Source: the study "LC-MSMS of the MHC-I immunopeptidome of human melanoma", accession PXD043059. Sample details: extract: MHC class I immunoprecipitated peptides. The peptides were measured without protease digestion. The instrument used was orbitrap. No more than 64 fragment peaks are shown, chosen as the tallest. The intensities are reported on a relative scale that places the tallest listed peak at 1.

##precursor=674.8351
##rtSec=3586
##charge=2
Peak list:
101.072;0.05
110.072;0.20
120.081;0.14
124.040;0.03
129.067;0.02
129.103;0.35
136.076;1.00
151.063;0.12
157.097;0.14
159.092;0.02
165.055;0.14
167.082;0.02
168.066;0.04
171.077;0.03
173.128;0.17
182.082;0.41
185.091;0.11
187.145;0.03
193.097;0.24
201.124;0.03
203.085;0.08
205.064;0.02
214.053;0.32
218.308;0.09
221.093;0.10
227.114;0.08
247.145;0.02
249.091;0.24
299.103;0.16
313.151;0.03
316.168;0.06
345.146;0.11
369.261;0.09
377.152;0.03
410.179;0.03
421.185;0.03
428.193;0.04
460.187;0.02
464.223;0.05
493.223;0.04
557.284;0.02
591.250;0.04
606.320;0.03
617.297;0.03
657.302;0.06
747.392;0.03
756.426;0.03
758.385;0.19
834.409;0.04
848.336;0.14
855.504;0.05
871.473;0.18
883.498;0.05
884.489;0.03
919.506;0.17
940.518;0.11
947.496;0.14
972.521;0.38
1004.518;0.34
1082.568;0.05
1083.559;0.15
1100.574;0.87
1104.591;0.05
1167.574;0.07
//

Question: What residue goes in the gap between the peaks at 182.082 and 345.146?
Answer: Here the gap is 163.064, a match for tyrosine (Y) with its residue mass of 163.063.

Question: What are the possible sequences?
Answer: TM(ox)QTIRSIGYY, 99%

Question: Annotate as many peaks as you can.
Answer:
101.072,imm(Q)
136.076,imm(Y)
173.128,internal SI-CO
182.082,y1+
185.091,b2-CH4SO+
201.124,internal SI
221.093,a2+
249.091,b2+
313.151,b3-CH4SO+
345.146,y2+
377.152,b3+
460.187,b4-H2O+
747.392,b6+
758.385,y6+
834.409,b7+
871.473,y7+
883.498,b8-CH4SO+
919.506,a8+
940.518,b9-CH4SO+
947.496,b8+
972.521,y8+
1004.518,b9+
1082.568,y9-H2O+
1083.559,y9-NH3+
1100.574,y9+
1167.574,b10+

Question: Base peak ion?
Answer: You are looking at imm(Y) at m/z 136.076, which corresponds to the immonium ion of tyrosine.

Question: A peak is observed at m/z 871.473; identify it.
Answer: m/z 871.473 is labelled y7+, which refers to the last 7 residues (IRSIGYY), charge 1+.